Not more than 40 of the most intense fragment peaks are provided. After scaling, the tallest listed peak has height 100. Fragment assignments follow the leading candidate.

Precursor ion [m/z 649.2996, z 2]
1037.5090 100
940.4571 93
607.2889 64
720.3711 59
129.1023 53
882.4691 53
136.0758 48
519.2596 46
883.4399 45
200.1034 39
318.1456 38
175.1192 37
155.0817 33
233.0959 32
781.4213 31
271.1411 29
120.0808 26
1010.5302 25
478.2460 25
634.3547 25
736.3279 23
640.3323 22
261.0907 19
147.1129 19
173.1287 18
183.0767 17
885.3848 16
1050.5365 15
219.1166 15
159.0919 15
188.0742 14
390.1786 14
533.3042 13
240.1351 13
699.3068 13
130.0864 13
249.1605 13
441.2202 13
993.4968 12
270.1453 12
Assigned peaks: y3 = 441.2202; y5 = 699.3068; y6 = 885.3848; b2 = 200.1034; b3 = 271.1411; b2-17 = 183.0767; imm F = 120.0808; imm W = 159.0919
Plausible peptides:
1. AQAAAWEEKFM(ox) (0.75)
2. EMPSMFGKENK (0.05)
The evidence is split between these peptides.

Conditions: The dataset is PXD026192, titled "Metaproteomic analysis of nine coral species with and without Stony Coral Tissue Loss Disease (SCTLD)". Recorded for this sample: organism: Pseudodiploria clivosa; material: coral nubbin (tissue with skeleton). Protein digestion was performed with trypsin. For these measurements the instrument was Orbitrap Fusion Lumos.